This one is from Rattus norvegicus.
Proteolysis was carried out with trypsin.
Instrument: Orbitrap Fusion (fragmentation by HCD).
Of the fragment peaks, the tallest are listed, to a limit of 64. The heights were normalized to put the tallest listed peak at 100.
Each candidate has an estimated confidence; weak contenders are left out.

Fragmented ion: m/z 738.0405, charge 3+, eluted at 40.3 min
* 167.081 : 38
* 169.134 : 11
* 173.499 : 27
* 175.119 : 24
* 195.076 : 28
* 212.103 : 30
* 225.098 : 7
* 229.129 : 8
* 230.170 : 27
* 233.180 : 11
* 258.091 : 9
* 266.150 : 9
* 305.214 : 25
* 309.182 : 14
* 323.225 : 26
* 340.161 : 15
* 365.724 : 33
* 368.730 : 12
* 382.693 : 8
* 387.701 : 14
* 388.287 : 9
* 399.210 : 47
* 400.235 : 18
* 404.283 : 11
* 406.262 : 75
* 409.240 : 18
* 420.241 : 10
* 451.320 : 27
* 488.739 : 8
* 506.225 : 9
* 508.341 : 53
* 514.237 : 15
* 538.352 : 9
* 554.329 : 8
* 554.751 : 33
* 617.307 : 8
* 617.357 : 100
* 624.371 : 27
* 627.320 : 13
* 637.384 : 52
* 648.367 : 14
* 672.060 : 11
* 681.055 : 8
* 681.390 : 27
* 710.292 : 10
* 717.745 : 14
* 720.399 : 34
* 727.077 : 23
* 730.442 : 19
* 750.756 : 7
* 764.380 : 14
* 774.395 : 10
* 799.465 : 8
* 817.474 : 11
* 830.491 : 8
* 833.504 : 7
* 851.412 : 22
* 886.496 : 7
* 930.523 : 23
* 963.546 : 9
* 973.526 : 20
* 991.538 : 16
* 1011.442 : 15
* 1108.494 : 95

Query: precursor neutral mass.
2211.100 Da, i.e. (m/z − 1.00728) × 3.

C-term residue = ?
That is arginine (R).

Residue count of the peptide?
It has 17 residues.

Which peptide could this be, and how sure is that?
(tmtpro)-TPNLSSSLPC(cam)SHLDSHR (confidence 99%)

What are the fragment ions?
175.119,y1
212.103,internal-PN
225.098,internal-SH
258.091,internal-PC(cam)
305.214,tag ion
382.693,y6^2
399.210,y3
406.262,b1
506.225,y8^2
514.237,y4
554.751,y9^2
617.357,b3
627.320,y5
710.292,internal-PC(cam)SHLD
730.442,b4
764.380,y6
799.465,b5-18
817.474,b5
851.412,y7
886.496,b6-18
963.546,a7
973.526,b7-18
991.538,b7
1011.442,y8
1108.494,y9

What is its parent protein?
Drebrin (Dbn1, Q07266), residues 356 to 372.

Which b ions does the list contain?
b1, b3, b4, b5 and b7.